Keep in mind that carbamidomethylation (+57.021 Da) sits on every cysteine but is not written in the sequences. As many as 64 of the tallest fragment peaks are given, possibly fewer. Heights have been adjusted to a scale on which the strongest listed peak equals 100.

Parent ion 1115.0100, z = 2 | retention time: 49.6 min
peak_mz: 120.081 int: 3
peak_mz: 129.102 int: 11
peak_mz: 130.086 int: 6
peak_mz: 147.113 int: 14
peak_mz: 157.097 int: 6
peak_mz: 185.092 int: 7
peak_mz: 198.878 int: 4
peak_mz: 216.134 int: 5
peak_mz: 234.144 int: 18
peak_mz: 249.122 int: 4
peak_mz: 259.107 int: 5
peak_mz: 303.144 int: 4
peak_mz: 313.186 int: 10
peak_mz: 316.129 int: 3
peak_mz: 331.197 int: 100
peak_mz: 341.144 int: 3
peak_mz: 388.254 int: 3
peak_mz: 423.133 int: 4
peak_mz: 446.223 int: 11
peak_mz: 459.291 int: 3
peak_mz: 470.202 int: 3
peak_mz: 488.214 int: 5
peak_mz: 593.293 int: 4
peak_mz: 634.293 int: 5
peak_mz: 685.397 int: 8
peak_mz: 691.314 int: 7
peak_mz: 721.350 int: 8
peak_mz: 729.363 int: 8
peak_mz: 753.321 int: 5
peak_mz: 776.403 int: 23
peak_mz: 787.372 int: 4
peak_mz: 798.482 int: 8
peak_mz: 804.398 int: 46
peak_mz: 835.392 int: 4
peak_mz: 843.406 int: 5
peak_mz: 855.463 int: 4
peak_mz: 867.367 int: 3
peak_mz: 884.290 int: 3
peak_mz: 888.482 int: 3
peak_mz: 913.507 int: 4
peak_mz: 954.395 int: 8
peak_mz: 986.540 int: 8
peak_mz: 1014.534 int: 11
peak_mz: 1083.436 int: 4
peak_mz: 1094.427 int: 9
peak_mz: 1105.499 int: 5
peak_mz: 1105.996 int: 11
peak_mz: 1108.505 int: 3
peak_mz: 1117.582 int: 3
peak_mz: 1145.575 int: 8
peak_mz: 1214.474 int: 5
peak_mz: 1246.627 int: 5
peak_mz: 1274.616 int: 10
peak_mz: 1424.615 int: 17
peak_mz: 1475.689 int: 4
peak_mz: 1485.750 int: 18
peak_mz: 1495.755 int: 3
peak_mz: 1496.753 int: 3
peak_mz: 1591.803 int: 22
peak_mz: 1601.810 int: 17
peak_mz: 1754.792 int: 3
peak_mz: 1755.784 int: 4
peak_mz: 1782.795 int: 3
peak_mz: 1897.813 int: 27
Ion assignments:
- y1, 147.113
- y2, 234.144
- y3, 331.197
- y4, 446.223
- y5, 593.293
- y6, 753.321
- y7, 867.367
- y8, 954.395
- y9, 1083.436
- y10, 1214.474
- y12, 1424.615
- b5, 634.293
- b6, 691.314
- b7, 804.398
- b9, 1014.534
- b10, 1145.575
- b11, 1274.616
- b13, 1475.689
- b15, 1782.795
- b16, 1897.813
- y1-18, 129.102
- y1-17, 130.086
- y2-18, 216.134
- y3-18, 313.186
- b2-17, 303.144
- b7-17, 787.372
- a7, 776.403
- a9, 986.540
- a10, 1117.582
- a11, 1246.627
- a15, 1754.792
- precursor-18(2+), 1105.499
- precursor-17(2+), 1105.996
- int(PS-28), 157.097
- int(PS), 185.092
- int(CFD), 423.133
- immonium F, 120.081
- a15 iso1, 1755.784
Shortlist:
* YREANGLPIMESNCFDPSK selected as M+1 | 0.90
Mods: only the fixed ones | Chemical formula: C95H146N26O32S2 | Source protein: NADH dehydrogenase [ubiquinone] 1 beta subcomplex subunit 11, mitochondrial (NDUFB11, Q9NX14) | Residues: 128-146 | Species: Homo sapiens | Observed mass: 2228.005 Da (M+1 peak) | Stretches of unproven order: Y1-N5, P8-I9

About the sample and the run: Sample species: Homo sapiens. Recorded for this sample: strain: HEK293; material: cells; extract: total proteome; method: SILAC labelling; fraction: 01. Peptides were produced with trypsin as the protease. How were the ions fragmented? By HCD.